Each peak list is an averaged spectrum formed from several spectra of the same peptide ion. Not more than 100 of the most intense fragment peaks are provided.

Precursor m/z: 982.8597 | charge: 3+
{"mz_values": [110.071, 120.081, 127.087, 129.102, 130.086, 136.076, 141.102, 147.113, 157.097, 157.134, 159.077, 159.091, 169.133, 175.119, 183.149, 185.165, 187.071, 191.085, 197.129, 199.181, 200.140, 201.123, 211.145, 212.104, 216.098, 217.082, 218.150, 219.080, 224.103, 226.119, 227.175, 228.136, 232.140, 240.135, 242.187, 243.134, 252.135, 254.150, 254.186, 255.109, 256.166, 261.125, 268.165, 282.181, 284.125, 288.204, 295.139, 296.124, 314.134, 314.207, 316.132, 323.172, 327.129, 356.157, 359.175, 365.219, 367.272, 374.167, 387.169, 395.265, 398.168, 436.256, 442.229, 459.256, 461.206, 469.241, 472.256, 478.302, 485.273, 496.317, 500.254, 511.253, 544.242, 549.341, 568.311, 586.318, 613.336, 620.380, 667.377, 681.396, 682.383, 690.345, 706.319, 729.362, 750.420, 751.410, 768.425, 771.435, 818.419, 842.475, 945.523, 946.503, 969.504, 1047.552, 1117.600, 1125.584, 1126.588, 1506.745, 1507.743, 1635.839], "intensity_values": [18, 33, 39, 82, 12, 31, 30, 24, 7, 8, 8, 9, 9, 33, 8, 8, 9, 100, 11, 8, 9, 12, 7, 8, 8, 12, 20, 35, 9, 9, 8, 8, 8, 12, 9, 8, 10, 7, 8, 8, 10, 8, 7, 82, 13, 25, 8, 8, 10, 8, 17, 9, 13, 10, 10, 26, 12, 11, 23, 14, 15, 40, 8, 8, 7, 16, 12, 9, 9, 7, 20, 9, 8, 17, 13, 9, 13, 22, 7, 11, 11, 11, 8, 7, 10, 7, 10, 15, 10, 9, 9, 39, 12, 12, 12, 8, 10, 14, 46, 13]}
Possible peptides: {"M(+15.99)APALLTGNTIVIKPSEFTPNN(+0.98)AIAFAK": "tentative", "M(+15.99)APALLTGNTIVIKPSEFTPN(+0.98)NAIAFAK": "tentative"}
Localization is not certain.
Organism: Escherichia coli
Peak annotations for the leading candidate: 147.113 (y1 +K); 218.150 (y2 +A); 365.219 (y3 +F); 436.256 (y4 +A); 549.341 (y5 +I); 620.380 (y6 +A); 946.503 (y9 +PNN(+0.98)); 1047.552 (y10 +T); 1507.743 (y14); 1635.839 (y15 +K); 818.419 (y15 2+); 219.080 (b2 +M(+15.99)A); 316.132 (b3 +P); 387.169 (b4 +A); 500.254 (b5 +L); 613.336 (b6 +L); 129.102 (y1-H2O); 130.086 (y1-NH3); 200.140 (y2-H2O); 201.123 (y2-NH3); 252.135 (b3-CH4SO); 323.172 (b4-CH4SO); 191.085 (a2); 359.175 (a4); 472.256 (a5); 240.135 (int. APA); 256.166 (int. AIA); 282.181 (int. PAL); 296.124 (int. PSE-H2O); 314.134 (int. PSE); 314.207 (int. TIV); 327.129 (int. PNN(+0.98)); 374.167 (int. TGNT); 395.265 (int. PALL); 398.168 (int. PNN(+0.98)A); 442.229 (int. KPSE); 461.206 (int. PSEF); 496.317 (int. PALLT); 511.253 (int. PNN(+0.98)AI); 120.081 (imm F)

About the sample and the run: The sample was sourced from Escherichia coli. The method of fragmentation was HCD.